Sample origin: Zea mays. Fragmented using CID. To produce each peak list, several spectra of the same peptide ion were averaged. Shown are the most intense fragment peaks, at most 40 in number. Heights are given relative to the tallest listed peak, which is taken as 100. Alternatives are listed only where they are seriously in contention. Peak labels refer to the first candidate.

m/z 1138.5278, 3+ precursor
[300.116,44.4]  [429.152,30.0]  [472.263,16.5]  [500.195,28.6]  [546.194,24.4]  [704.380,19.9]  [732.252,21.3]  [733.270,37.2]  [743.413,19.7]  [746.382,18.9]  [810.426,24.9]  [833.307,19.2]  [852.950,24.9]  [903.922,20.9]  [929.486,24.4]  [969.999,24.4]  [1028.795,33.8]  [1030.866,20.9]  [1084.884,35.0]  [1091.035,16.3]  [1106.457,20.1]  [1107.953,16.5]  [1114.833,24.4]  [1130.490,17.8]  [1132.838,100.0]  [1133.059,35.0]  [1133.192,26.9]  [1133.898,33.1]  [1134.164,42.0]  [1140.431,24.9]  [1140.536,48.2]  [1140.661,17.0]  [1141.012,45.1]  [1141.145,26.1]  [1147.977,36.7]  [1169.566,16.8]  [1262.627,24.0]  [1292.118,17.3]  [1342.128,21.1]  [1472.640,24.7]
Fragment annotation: 472.263 -> y4, 743.413 -> y7, 929.486 -> y8, 1091.035 -> y19^2, 1140.536 -> y20^2, 1262.627 -> y22^2, 1028.795 -> y28^3, 1114.833 -> y30^3, 546.194 -> b5, 732.252 -> b7, 833.307 -> b8, 1106.457 -> b20^2, 1132.838 -> p-NH3^3
Top candidate: AEEESGETGPM(+15.99)VNEEDIQHIVSSWTGIPVEK (0.90)
Monoisotopic mass: 3412.5617 Da; Backbone bonds with an ion: 12 of 30; Residues the ladder does not order: E4-S5, G6-E7, P10-M11, N13-I20, V21-S23, T25-I27, P28-K31